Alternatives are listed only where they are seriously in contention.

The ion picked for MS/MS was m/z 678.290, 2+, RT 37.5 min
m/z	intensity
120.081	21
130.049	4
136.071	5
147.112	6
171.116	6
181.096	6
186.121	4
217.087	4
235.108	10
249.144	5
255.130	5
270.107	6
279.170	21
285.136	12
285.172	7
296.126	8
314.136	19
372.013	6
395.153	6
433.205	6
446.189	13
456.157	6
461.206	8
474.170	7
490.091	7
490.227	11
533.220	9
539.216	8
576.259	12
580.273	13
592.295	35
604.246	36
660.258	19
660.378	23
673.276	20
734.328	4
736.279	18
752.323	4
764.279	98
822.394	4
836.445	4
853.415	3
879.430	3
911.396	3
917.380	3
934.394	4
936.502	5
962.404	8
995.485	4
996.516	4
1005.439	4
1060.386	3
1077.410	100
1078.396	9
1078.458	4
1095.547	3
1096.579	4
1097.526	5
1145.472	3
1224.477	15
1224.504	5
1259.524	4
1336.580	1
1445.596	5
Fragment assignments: y2 +FL 279.170; y5 +PTD 592.295; y6 +C[+57.0215] 752.323; b3 +RC[+57.0215]E 446.189; b4 +S 533.220; b5 +A 604.246; b6 +C[+57.0215] 764.279; b9 +PTD 1077.410; b9^2 539.216; b10 +F 1224.477; y6-18 734.328; b9-17 1060.386; a5 576.259; internal PTD-18 296.126; internal PTD 314.136; internal PTDF 461.206; F immonium 120.081
Best hit: RC[+57.0215]ESAC[+57.0215]PTDFL, probability 99%
Modifications: carbamidomethylation on C2 and carbamidomethylation on C6
Chemical formula: C55H86N16O20S2
Calculated monoisotopic mass: 1354.5646 Da
Share of listed intensity explained: 57%
Cleavages seen: 6 of 10
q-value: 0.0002
Order not shown by the fragments: R1-E3, P7-D9

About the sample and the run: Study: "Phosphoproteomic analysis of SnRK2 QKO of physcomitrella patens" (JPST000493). Sample conditions: organism: Physcomitrella patens. Protease used: trypsin. Note that the instrument was TripleTOF 5600.